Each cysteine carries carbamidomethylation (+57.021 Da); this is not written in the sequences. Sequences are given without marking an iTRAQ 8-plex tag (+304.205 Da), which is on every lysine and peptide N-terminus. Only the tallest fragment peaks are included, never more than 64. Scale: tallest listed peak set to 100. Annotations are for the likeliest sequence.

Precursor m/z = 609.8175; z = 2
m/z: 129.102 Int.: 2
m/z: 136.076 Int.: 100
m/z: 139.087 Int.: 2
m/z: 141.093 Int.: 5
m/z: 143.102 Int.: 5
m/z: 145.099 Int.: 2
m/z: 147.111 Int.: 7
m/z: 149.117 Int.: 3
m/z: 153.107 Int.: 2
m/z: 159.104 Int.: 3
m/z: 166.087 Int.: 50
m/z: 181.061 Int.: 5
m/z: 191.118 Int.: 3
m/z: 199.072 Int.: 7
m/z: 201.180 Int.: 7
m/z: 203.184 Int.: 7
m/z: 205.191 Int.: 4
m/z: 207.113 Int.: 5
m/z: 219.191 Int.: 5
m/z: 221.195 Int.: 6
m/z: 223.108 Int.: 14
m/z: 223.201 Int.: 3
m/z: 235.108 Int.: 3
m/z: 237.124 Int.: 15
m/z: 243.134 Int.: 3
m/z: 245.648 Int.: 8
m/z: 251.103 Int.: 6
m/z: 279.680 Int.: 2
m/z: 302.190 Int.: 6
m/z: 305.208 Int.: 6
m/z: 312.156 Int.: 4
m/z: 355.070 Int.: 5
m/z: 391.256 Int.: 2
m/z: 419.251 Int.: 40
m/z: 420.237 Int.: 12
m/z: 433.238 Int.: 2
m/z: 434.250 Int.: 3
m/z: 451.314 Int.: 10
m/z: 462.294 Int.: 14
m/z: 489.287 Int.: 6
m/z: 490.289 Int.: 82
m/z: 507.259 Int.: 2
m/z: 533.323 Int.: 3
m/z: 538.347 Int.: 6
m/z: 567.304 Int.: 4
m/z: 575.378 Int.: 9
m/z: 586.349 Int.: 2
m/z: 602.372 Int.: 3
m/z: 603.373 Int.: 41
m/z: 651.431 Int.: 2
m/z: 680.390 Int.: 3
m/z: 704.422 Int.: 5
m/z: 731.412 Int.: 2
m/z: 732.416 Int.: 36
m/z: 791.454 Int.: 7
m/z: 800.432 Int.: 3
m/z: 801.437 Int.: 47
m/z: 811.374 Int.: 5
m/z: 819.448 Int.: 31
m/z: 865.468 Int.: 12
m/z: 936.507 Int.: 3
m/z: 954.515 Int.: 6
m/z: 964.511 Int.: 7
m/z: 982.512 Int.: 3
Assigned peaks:
- 136.076: Y immonium
- 166.087: y1
- 207.113: internal YA-CO
- 223.108: internal SY-CO
- 235.108: internal YA
- 237.124: y2
- 243.134: internal LE
- 251.103: internal SY
- 391.256: a1
- 419.251: b1
- 462.294: a2
- 490.289: b2
- 575.378: a3
- 586.349: b3-NH3
- 603.373: b3
- 704.422: a4
- 732.416: b4
- 791.454: a5
- 801.437: b5-H2O
- 819.448: b5
- 954.515: a6
- 964.511: b6-H2O
- 982.512: b6
Best candidate: NALESYAF
How sure: 0.99
Elemental formula: C49[13C]7H83N12[15N]O17 | Monoisotopic mass: 1217.6235 Da | Precursor error: -2.5 ppm | Share of listed intensity explained: 74% | Backbone bonds with an ion: 7 of 7 | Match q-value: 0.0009 | Cleavage: one end was not made by the enzyme

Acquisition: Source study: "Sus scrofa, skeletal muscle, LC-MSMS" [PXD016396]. Sample origin: Sus scrofa domesticus. Sample conditions: run type: fraction series; strain: Duroc x Landrace x Large White crossbred; material: longissimus dorsi skeletal muscle; multiplexed diets: control (1.31% lysine), lysine deficiency (0.83% lysine), lysine rescue, pooled reference; fraction: 12. Digestion of the proteins employed trypsin. For these measurements the instrument was Orbitrap Fusion and fragmentation was done by HCD.